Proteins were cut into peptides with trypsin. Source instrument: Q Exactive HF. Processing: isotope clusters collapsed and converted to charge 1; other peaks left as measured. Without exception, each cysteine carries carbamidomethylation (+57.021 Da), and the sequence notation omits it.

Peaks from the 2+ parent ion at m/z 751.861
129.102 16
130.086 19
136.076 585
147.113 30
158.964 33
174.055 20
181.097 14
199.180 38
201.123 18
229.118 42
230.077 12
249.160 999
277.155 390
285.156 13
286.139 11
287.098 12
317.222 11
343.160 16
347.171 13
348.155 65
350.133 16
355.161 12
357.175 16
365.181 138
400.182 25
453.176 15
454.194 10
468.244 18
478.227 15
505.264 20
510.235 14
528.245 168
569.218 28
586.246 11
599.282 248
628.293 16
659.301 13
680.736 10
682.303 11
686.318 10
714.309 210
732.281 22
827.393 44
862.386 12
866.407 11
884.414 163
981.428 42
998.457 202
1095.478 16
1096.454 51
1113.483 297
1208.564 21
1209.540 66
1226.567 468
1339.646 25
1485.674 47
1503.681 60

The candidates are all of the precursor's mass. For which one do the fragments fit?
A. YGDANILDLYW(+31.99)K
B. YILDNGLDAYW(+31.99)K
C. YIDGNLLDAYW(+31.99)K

Option: B; peptide: YILDNGLDAYW(+31.99)K. Ion matches (b and y): 5 for A, 13 for B and 9 for C.

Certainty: good
Fragment annotation: [(129.10, "y1-H2O"), (130.09, "y1-NH3"), (136.08, "imm Y"), (147.11, "y1"), (201.12, "int. LD-CO"), (229.12, "int. LD"), (230.08, "int. DN"), (249.16, "a2"), (277.16, "b2"), (285.16, "int. NGL"), (286.14, "int. GLD"), (287.10, "int. DNG"), (343.16, "int. LDN"), (347.17, "y2-H2O"), (348.16, "y2-NH3"), (350.13, "int. DAY"), (357.18, "int. GLDA"), (365.18, "y2"), (400.18, "int. LDNG"), (453.18, "int. AYW(+31.99)"), (505.26, "b4"), (510.24, "y3-H2O"), (528.25, "y3"), (599.28, "y4"), (659.30, "b6-NH3"), (714.31, "y5"), (827.39, "y6"), (866.41, "y7-H2O"), (884.41, "y7"), (981.43, "y8-NH3"), (998.46, "y8"), (1095.48, "y9-H2O"), (1096.45, "y9-NH3"), (1113.48, "y9"), (1208.56, "y10-H2O"), (1209.54, "y10-NH3"), (1226.57, "y10"), (1339.65, "y11")]